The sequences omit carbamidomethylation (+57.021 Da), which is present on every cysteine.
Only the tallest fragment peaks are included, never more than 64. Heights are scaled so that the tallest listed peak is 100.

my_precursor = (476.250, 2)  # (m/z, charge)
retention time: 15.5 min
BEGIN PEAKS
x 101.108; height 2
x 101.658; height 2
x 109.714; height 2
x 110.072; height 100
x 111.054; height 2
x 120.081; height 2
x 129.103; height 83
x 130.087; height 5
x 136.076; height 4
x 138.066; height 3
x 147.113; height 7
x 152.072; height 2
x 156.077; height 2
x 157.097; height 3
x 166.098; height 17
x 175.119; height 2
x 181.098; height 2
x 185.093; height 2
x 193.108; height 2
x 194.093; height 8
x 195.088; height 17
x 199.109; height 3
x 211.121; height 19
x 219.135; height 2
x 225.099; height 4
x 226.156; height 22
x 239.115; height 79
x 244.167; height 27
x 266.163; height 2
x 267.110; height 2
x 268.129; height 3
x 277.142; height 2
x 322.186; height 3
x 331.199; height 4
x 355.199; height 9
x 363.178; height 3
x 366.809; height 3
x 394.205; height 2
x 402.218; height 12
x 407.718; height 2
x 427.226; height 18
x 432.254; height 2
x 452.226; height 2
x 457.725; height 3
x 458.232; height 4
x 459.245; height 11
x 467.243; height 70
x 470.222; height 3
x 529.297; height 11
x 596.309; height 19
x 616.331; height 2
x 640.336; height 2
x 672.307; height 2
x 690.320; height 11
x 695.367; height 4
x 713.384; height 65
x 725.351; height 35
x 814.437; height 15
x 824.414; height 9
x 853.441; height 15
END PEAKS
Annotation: 101.11 imm K, 110.07 imm H, 129.10 y1-H2O+, 130.09 y1-NH3+, 147.11 y1+, 157.10 int. PS-CO, 181.10 int. TP-H2O, 185.09 int. PS, 199.11 int. TP, 211.12 a2+, 226.16 y2-H2O+, 239.12 b2+, 244.17 y2+, 331.20 y3+, 407.72 y8++, 467.24 precursor-H2O++, 529.30 y5+, 616.33 y6+, 690.32 b7-H2O+, 695.37 y7-H2O+, 713.38 y7+, 814.44 y8+
Candidate: HTPSPTSPK
ID confidence: confident
Formula: C41H66N12O14; Share of listed intensity explained: 69%; Cleavages seen: 7 of 8; From protein: Adenylyl cyclase-associated protein 2 (CAP2, P40123); Position in protein: 306-314; Taxon: Homo sapiens; Order taken from the database: P5-T6

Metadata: The sample analysed here came from Homo sapiens. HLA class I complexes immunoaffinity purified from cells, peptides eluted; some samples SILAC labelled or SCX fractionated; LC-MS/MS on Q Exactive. Experimental condition: material: cells; extract: HLA class I bound peptides (immunoprecipitation); method: Q Exactive. MS/MS fragmentation: HCD.